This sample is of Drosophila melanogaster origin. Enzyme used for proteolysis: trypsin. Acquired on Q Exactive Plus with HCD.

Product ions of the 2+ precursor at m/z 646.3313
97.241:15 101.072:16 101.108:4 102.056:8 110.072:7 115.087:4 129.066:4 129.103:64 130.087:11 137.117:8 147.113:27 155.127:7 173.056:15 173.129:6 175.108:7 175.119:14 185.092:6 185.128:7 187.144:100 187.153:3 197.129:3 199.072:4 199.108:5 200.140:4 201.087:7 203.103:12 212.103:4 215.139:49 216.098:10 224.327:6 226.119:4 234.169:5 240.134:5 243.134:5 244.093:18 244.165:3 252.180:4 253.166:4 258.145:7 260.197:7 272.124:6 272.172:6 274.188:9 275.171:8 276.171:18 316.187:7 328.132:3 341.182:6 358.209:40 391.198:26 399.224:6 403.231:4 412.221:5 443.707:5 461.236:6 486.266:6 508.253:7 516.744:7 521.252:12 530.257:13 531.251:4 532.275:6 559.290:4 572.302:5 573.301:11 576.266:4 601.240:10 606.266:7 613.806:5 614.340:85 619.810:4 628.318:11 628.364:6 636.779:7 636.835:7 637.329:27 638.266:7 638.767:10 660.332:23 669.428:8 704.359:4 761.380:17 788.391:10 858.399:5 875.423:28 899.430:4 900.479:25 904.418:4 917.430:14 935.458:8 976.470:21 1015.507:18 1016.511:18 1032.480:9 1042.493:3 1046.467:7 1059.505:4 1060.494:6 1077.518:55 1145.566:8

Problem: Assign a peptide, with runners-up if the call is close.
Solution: {"TLTTNTSSGAPNK": "almost certain, 99%"}

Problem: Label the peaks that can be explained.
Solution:
mz,ion
147.113,y1
358.209,y3
486.266,y5
573.301,y6
660.332,y7
761.380,y8
875.423,y9
976.470,y10
1077.518,y11
215.139,b2
316.187,b3
129.103,y1-H2O
130.087,y1-NH3
341.182,y3-NH3
412.221,y4-NH3
858.399,y9-NH3
1059.505,y11-H2O
1060.494,y11-NH3
530.257,y11-H2O++
197.129,b2-H2O
399.224,b4-H2O
917.430,b10-NH3
187.144,a2
637.329,p-H2O++
101.072,internal GA-CO
129.066,internal GA
175.108,internal TT-CO
185.092,internal TT-H2O
203.103,internal TT
212.103,internal PN
216.098,internal TN
226.119,internal GAP
101.108,K immonium

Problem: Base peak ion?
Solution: The peak at m/z 187.144 comes from a2, that is, the first 2 residues (TL), charge 1+, minus CO.

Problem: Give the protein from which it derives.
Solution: Lamin-B receptor (LBR, Q8MLV1), residues 157 to 169.

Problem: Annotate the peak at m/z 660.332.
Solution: m/z 660.332 is labelled y7, which refers to the last 7 residues (SSGAPNK), charge 1+.